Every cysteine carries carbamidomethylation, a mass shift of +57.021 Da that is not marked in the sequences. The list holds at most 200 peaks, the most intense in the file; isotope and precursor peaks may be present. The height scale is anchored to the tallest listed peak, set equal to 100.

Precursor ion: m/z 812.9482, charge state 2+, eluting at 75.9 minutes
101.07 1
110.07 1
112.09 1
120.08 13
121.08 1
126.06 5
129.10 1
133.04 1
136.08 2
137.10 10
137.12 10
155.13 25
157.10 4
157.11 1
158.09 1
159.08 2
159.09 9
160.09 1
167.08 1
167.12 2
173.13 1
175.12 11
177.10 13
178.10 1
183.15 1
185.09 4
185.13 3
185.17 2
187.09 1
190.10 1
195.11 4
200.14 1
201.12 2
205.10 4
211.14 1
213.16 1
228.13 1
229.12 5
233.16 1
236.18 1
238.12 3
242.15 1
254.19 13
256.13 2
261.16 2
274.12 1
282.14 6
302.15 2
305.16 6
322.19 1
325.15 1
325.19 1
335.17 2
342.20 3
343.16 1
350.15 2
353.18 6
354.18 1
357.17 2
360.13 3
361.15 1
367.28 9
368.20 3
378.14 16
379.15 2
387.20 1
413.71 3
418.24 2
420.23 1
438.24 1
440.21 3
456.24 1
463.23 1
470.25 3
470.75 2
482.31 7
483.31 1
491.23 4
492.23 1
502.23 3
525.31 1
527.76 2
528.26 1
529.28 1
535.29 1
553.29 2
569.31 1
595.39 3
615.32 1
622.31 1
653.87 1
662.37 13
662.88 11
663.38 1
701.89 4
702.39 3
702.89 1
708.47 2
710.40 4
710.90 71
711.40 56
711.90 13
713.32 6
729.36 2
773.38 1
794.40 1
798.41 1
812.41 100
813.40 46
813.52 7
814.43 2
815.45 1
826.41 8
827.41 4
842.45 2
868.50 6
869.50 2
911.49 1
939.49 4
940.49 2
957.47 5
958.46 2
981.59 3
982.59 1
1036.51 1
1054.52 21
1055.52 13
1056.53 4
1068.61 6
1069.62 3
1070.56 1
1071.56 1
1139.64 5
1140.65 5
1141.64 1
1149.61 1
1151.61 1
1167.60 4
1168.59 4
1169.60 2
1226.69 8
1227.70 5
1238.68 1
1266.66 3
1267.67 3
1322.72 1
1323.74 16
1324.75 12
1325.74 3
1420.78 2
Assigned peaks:
* 155.13 = y1 +K[+8.0142]
* 254.19 = y2 +V
* 367.28 = y3 +L
* 482.31 = y4 +D
* 595.39 = y5 +L
* 708.47 = y6 +L
* 868.50 = y7 +C
* 981.59 = y8 +L
* 1226.69 = y11 +SAS
* 1323.74 = y12 +P
* 662.37 = y12^2+
* 1420.78 = y13 +P
* 710.90 = y13^2+
* 205.10 = b2 +GF
* 302.15 = b3 +P
* 137.12 = y1-H2O
* 236.18 = y2-H2O
* 701.89 = y13-H2O^2+
* 187.09 = b2-H2O
* 177.10 = a2
* 157.10 = int PS-CO
* 159.08 = int SA
* 167.08 = int PS-H2O
* 167.12 = int PP-CO
* 173.13 = int SL-CO
* 185.09 = int PS
* 185.17 = int LV-CO
* 195.11 = int PP
* 201.12 = int SL
* 213.16 = int LV
* 229.12 = int LD
* 238.12 = int PSA-H2O
* 256.13 = int PSA
* 274.12 = int LC
* 282.14 = int PPS
* 342.20 = int LLD
* 343.16 = int PSAS
* 353.18 = int PPSA
* 361.15 = int SLC
* 387.20 = int LCL
* 440.21 = int PPSAS
* 502.23 = int CLLD
* 553.29 = int PPSASL
* 120.08 = immonium F
* 133.04 = immonium C(cam)
* 121.08 = immonium F 13C
* 178.10 = a2 13C
* 354.18 = int PPSA 13C
* 483.31 = y4 13C
* 662.88 = y12^2+ 13C
* 663.38 = y12^2+ 13C2
* 702.39 = y13-H2O^2+ 13C
* 702.89 = y13-H2O^2+ 13C2
* 711.40 = y13^2+ 13C
* 711.90 = y13^2+ 13C2
* 982.59 = y8 13C
* 1227.70 = y11 13C
* 1324.75 = y12 13C
* 1325.74 = y12 13C2
Match: GFPPSASLCLLDLVK[+8.0142]
ID confidence: confident, 99%
PTMs: a heavy SILAC label on K15
Matched intensity: 50%
Bond coverage: 11 of 14
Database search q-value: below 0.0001
From protein: DNA-dependent protein kinase catalytic subunit (PRKDC, P78527)
Protein positions: 1156-1170
Observed mass: 1623.882 Da
Residues whose order the peaks leave open: G1-F2, S5-S7

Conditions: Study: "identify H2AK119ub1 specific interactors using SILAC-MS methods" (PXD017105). The sample under study is from Homo sapiens. Proteins were digested with trypsin. Instrument = Q Exactive; fragmentation = HCD.